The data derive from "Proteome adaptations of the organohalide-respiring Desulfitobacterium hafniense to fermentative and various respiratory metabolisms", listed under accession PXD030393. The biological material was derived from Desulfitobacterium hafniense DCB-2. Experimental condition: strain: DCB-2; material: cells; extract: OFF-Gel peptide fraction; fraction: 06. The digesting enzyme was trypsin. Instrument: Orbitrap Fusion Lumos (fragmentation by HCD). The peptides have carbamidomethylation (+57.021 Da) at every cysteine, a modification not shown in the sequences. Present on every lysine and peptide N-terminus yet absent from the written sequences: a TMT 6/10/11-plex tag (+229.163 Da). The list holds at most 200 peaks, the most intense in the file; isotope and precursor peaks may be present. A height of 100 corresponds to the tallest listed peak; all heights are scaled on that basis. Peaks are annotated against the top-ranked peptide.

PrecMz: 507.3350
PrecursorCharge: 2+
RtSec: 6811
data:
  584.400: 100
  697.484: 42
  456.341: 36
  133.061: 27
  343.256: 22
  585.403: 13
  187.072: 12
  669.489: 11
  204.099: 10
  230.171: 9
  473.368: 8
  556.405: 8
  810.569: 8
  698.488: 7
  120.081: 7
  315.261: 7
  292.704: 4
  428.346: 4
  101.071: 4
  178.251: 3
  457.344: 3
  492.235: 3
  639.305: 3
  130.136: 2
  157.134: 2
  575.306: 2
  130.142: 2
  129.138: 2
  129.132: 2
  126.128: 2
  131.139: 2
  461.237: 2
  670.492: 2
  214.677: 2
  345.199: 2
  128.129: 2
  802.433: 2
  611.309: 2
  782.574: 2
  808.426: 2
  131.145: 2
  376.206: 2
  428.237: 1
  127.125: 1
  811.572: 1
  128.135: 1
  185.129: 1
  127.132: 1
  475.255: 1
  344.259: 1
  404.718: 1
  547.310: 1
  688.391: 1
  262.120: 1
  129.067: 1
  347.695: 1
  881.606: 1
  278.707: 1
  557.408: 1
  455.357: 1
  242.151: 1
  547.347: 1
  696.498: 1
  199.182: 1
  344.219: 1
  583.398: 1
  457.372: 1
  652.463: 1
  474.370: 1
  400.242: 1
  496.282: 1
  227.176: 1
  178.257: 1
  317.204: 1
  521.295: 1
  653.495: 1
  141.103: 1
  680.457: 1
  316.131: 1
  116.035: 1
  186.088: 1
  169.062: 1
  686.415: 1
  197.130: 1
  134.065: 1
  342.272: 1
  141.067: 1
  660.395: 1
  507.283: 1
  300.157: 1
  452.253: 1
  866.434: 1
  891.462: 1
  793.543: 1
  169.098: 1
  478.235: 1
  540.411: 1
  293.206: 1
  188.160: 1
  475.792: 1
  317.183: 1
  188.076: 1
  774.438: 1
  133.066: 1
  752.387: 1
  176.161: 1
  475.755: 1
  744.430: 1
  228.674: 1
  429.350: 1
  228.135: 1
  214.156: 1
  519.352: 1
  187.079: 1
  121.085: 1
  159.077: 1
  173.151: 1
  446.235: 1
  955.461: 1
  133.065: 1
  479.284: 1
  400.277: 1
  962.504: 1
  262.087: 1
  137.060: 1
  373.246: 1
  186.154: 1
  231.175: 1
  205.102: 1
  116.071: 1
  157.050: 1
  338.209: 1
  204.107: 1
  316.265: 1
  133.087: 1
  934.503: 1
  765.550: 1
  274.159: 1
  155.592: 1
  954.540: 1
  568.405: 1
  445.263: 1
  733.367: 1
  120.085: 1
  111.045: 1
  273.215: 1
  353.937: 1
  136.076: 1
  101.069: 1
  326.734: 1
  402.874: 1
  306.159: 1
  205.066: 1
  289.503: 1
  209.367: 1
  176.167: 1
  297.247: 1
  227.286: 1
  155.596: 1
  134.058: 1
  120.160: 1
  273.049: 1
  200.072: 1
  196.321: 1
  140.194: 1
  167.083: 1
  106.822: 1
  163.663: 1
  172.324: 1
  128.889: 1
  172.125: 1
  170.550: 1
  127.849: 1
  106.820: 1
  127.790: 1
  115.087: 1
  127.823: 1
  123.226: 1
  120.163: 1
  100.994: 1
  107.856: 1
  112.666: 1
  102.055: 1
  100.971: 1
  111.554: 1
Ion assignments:
133.061,y1 +N
204.099,y2 +A
317.183,y3 +L
343.256,b1 +L
456.341,b2 +I
584.400,b3 +Q
697.484,b4 +I
810.569,b5 +L
881.606,b6 +A
116.035,y1-NH3
186.088,y2-H2O
187.072,y2-NH3
300.157,y3-NH3
680.457,b4-NH3
793.543,b5-NH3
315.261,a1
428.346,a2
556.405,a3
669.489,a4
782.574,a5
157.134,internal LA-CO
185.129,internal LA
199.182,internal IL-CO
214.156,internal IQ-CO
227.176,internal IL
242.151,internal IQ
101.071,imm Q
230.171,cleaved tag
126.128,tag reporter
127.125,tag reporter
127.132,tag reporter
128.129,tag reporter
128.135,tag reporter
129.132,tag reporter
129.138,tag reporter
130.136,tag reporter
130.142,tag reporter
131.139,tag reporter
131.145,tag reporter
188.076,y2-NH3 isotope
205.102,y2 isotope
231.175,cleaved tag isotope
316.265,a1 isotope
344.259,b1 isotope
429.350,a2 isotope
457.344,b2 isotope
557.408,a3 isotope
585.403,b3 isotope
670.492,a4 isotope
698.488,b4 isotope
811.572,b5 isotope
Assignment: LIQILAN (confident)
Mods: only the fixed ones | Elemental formula: C44[13C]4H85N10[15N]O12 | Error: +7.0 ppm | Matched intensity: 79% | Bonds covered: 6 of 6 | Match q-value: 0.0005 | Taxon: Desulfitobacterium hafniense | Observed mass: 1012.655 Da | Order taken from the database: none